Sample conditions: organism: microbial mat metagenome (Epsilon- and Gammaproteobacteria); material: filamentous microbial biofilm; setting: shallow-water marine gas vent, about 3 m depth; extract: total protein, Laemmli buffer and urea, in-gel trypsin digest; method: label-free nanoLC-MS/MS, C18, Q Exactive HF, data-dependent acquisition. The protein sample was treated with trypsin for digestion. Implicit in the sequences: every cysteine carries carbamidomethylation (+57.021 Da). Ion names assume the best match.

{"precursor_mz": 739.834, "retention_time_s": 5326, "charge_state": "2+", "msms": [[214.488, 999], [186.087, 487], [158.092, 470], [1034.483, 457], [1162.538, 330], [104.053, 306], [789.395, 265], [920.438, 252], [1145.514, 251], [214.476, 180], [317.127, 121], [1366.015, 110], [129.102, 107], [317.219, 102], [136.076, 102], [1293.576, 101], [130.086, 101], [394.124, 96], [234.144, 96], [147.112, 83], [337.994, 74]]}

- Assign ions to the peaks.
  147.112 (y(1) +K), 317.219 (y(3) +GL), 789.395 (y(7)), 920.438 (y(8) +M), 1034.483 (y(9) +N), 1162.538 (y(10) +Q), 1293.576 (y(11) +M), 186.087 (b(2) +NA), 317.127 (b(3) +M), 129.102 (y(1)-H2O), 130.086 (y(1)-NH3), 1145.514 (y(10)-NH3), 158.092 (a(2)), 104.053 (M immonium)

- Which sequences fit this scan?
  NAMQNMEDVEGLK
Match probability: 0.99
Runners-up: none in contention

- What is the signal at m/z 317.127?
  The peak at m/z 317.127 is b(3): the first 3 residues (NAM), charge 1+.

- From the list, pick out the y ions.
  y1, y3, y7, y8, y9, y10 and y11.

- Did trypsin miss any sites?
  The peptide contains none.

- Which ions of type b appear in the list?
  b2 and b3.